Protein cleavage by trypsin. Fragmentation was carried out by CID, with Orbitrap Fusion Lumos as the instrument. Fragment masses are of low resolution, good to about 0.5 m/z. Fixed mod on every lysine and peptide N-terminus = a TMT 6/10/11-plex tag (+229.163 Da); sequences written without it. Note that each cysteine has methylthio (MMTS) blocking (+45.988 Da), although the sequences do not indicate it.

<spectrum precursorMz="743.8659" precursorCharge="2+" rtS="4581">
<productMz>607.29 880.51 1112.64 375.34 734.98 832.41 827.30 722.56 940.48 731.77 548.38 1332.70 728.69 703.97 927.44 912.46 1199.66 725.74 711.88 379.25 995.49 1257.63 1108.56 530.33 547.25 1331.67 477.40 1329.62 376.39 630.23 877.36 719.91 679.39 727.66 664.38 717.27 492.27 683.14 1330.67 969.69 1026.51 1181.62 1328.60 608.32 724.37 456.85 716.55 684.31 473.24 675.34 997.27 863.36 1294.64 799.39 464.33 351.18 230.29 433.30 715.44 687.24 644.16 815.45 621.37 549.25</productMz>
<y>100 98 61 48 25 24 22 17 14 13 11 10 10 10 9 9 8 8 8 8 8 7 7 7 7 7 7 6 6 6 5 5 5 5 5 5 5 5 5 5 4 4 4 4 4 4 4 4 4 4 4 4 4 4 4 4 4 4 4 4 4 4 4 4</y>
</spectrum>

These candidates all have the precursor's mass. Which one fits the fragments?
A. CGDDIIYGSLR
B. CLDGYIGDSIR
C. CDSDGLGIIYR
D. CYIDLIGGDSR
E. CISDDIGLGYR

CLDGYIGDSIR, choice B.

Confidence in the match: high
Peak annotations: [(375.34, "y3"), (547.25, "y5"), (880.51, "y8"), (995.49, "y9"), (1108.56, "y10"), (379.25, "b1"), (492.27, "b2"), (607.29, "b3"), (664.38, "b4"), (827.30, "b5"), (940.48, "b6"), (1112.64, "b8"), (1199.66, "b9"), (473.24, "y4-NH3"), (530.33, "y5-NH3"), (863.36, "y8-NH3"), (1181.62, "b9-H2O"), (1294.64, "b10-H2O"), (351.18, "a1"), (464.33, "a2"), (799.39, "a5"), (912.46, "a6"), (734.98, "precursor-H2O^2"), (376.39, "y3 isotope"), (608.32, "b3 isotope")]